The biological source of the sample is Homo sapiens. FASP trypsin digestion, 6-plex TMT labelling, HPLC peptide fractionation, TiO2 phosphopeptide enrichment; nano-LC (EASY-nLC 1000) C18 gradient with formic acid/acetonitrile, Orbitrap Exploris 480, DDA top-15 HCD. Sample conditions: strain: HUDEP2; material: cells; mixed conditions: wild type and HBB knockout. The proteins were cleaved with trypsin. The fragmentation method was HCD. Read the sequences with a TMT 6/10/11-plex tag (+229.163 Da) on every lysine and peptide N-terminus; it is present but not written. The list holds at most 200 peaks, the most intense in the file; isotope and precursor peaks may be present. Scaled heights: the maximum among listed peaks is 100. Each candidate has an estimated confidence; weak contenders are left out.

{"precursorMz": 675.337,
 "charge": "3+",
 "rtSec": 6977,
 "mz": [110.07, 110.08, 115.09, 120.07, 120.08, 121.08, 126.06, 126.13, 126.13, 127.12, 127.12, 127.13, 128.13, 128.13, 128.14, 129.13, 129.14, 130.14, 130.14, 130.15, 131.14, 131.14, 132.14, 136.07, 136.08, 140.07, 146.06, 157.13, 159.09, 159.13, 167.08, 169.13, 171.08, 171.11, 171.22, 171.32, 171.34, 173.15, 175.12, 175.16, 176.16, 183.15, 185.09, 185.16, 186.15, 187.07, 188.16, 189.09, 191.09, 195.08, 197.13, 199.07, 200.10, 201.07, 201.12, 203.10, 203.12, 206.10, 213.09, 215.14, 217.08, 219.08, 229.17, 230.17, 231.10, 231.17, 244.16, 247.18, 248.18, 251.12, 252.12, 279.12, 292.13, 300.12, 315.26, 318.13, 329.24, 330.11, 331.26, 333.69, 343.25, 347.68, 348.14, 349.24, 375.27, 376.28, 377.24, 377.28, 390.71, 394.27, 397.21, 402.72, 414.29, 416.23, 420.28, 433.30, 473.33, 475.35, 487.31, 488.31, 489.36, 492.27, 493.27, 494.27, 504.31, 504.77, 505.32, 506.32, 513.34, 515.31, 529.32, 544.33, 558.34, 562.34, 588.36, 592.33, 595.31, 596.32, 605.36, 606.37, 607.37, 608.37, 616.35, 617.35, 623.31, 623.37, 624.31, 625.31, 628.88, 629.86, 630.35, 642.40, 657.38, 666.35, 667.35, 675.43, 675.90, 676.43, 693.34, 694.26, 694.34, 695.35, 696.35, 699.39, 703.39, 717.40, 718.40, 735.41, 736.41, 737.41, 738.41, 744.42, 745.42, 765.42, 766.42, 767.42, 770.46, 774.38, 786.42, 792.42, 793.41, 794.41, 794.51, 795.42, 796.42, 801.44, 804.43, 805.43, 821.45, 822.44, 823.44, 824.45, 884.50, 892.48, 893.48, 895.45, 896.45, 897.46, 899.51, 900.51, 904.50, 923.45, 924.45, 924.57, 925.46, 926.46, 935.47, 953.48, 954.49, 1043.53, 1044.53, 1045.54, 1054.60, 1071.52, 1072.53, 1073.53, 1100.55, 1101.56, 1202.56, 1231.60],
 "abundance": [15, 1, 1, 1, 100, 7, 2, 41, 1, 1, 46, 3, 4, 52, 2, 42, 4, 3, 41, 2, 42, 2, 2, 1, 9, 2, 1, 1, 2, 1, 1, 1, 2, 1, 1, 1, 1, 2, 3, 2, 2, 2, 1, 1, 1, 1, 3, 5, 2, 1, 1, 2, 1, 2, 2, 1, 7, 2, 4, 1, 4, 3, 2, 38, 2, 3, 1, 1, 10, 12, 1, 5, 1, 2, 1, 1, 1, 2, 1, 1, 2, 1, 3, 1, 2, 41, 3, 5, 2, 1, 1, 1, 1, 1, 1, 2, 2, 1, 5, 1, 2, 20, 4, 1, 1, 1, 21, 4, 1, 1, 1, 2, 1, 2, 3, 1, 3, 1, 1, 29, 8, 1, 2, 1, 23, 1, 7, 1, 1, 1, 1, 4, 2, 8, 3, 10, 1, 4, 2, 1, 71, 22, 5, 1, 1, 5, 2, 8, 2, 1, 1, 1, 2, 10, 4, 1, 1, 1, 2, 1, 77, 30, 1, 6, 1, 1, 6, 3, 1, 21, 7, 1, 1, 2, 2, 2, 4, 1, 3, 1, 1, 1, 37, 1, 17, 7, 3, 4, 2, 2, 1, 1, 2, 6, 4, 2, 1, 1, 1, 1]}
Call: FDMAVMFMSETEK
Reliability: 0.99
Other contenders: none found
Modifications: only the fixed ones
Elemental formula: C84[13C]8H144N16[15N]2O26S3
Monoisotopic mass: 2022.9870 Da
Matched intensity: 85%
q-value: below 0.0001
Species: Homo sapiens
Order taken from the database: none
Peak labels: 120.08 [immonium F]; 121.08 [immonium F M+1]; 126.13 [reporter]; 126.13 [reporter]; 127.12 [reporter]; 127.13 [reporter]; 128.13 [reporter]; 128.13 [reporter]; 128.14 [reporter]; 129.13 [reporter]; 129.14 [reporter]; 130.14 [reporter]; 130.14 [reporter]; 130.15 [reporter]; 131.14 [reporter]; 131.14 [reporter]; 132.14 [reporter M+1]; 171.11 [internal AV]; 189.09 [internal SE-CO]; 191.09 [internal MS-CO]; 199.07 [internal SE-H2O]; 201.07 [internal MS-H2O]; 203.10 [internal ET-CO]; 213.09 [internal ET-H2O]; 217.08 [internal SE]; 219.08 [internal MS]; 230.17 [tag ion]; 231.10 [internal ET]; 231.17 [tag ion M+1]; 244.16 [y(2)-H2O++]; 251.12 [internal MF-CO]; 252.12 [internal MF-CO M+1]; 279.12 [internal MF]; 300.12 [internal SET-H2O]; 318.13 [internal SET]; 349.24 [a(1)]; 376.28 [y(1)]; 377.24 [b(1)]; 377.28 [y(1) M+1]; 402.72 [y(5)-H2O++]; 487.31 [y(2)-H2O]; 488.31 [y(2)-H2O M+1]; 492.27 [b(2)]; 493.27 [b(2) M+1]; 494.27 [b(2) M+2]; 505.32 [y(2)]; 506.32 [y(2) M+1]; 588.36 [y(3)-H2O]; 595.31 [a(3)]; 596.32 [a(3) M+1]; 606.37 [y(3)]; 607.37 [y(3) M+1]; 608.37 [y(3) M+2]; 623.31 [b(3)]; 624.31 [b(3) M+1]; 625.31 [b(3) M+2]; 666.35 [a(4)]; 667.35 [a(4) M+1]; 694.34 [b(4)]; 695.35 [b(4) M+1]; 696.35 [b(4) M+2]; 717.40 [y(4)-H2O]; 718.40 [y(4)-H2O M+1]; 735.41 [y(4)]; 736.41 [y(4) M+1]; 737.41 [y(4) M+2]; 765.42 [a(5)]; 766.42 [a(5) M+1]; 767.42 [a(5) M+2]; 793.41 [b(5)]; 794.41 [b(5) M+1]; 795.42 [b(5) M+2]; 796.42 [b(5) M+3]; 804.43 [y(5)-H2O]; 805.43 [y(5)-H2O M+1]; 822.44 [y(5)]; 823.44 [y(5) M+1]; 824.45 [y(5) M+2]; 896.45 [a(6)]; 924.45 [b(6)]; 925.46 [b(6) M+1]; 926.46 [b(6) M+2]; 935.47 [y(6)-H2O]; 953.48 [y(6)]; 954.49 [y(6) M+1]; 1043.53 [a(7)]; 1044.53 [a(7) M+1]; 1045.54 [a(7) M+2]; 1071.52 [b(7)]; 1072.53 [b(7) M+1]; 1073.53 [b(7) M+2]; 1100.55 [y(7)]; 1101.56 [y(7) M+1]; 1202.56 [b(8)]; 1231.60 [y(8)]